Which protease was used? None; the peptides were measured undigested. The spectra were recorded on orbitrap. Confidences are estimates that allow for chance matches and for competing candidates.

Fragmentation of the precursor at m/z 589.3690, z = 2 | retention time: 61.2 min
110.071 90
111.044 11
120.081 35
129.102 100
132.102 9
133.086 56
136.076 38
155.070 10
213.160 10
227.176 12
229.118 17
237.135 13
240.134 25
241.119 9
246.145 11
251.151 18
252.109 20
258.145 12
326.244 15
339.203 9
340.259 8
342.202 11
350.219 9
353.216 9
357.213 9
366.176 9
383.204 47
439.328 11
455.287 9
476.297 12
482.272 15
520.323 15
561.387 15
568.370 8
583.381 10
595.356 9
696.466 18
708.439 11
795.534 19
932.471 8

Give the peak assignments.
- y1, 132.102
- y2, 246.145
- y3, 383.204
- y4, 482.272
- y5, 595.356
- y6, 708.439
- b2, 258.145
- b3, 357.213
- b5, 583.381
- b6, 696.466
- b7, 795.534
- y2-NH3, 229.118
- y3-NH3, 366.176
- b2-H2O, 240.134
- b2-NH3, 241.119
- b3-H2O, 339.203
- internal-VL, 213.160
- internal-LL, 227.176
- internal-VH, 237.135
- internal-HN, 252.109
- internal-VLL, 326.244
- internal-LLL, 340.259
- internal-EVL, 342.202
- internal-LVH, 350.219
- internal-VLLL, 439.328
- internal-EVLL, 455.287
- imm(H), 110.071

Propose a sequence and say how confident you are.
KEVLLLVHNL
Confidence: almost certain, 99%

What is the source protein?
Cell adhesion molecule CEACAM1 (CEACAM1, P13688), residues 49 to 58 (other genes whose proteins hold it: 3).

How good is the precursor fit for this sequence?
The expected m/z is 589.3688, making the error +0.3 ppm.